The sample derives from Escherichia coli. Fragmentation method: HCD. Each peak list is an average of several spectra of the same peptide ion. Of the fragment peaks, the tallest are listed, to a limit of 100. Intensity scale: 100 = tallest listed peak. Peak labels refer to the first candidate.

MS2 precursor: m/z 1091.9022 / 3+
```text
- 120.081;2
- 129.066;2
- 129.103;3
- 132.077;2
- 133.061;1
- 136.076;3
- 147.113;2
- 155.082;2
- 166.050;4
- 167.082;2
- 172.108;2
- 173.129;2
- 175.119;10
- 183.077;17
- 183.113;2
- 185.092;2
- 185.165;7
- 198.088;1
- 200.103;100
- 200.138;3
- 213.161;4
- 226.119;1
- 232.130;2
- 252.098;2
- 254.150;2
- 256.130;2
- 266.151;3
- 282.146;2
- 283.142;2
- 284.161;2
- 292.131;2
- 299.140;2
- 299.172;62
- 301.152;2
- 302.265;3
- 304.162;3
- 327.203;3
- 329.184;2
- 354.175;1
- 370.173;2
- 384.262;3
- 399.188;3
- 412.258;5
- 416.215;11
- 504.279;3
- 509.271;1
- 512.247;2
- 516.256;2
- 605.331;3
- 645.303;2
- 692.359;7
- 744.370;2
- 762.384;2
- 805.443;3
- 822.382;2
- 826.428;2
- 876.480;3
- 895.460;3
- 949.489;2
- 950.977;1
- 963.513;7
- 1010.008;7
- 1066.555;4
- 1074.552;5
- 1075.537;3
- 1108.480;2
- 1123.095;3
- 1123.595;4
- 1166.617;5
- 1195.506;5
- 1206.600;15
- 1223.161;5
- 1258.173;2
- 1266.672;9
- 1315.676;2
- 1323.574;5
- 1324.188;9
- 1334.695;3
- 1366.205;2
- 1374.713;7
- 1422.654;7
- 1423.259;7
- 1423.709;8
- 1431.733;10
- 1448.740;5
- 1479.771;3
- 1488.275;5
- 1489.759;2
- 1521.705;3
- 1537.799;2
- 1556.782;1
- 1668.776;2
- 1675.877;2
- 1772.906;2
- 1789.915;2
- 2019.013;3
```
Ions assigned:
172.108  a2
175.119  y1
183.077  b2-NH3
185.165  internal VI-CO
200.103  b2
213.161  internal VI
282.146  b3-NH3
299.172  b3
304.162  y2
327.203  internal VIN
329.184  internal INT
384.262  a4
412.258  b4
504.279  y4
509.271  b5-NH3
605.331  y5
692.359  y6
805.443  y7
876.480  y8
895.460  y16 2+
950.977  y17-NH3 2+
963.513  y9
1010.008  y18 2+
1066.555  y19 2+
1074.552  y10-NH3
1075.537  y10-NH3 isotope
1123.095  y20 2+
1123.595  y20 2+ isotope
1166.617  y21 2+
1206.600  y11
1223.161  y22 2+
1266.672  y23 2+
1315.676  y24-NH3 2+
1324.188  y24 2+
1334.695  y12
1366.205  y25-NH3 2+
1374.713  y25 2+
1431.733  y26 2+
1448.740  y13
1479.771  y27-NH3 2+
1488.275  y27 2+
1537.799  y28 2+
1675.877  y15
1789.915  y16
2019.013  y18
What it could be:
  AQVINTN[+0.9840]SLSLITQNNINKN[+0.9840]QSALSTSIER	95%
Formula: C136H233N41O52
Calculated monoisotopic mass: 3272.6848 Da
Intensity explained: 73%
Order taken from the database: A1-Q2, T13-Q14, N16-I17, N20-Q21, S27-I28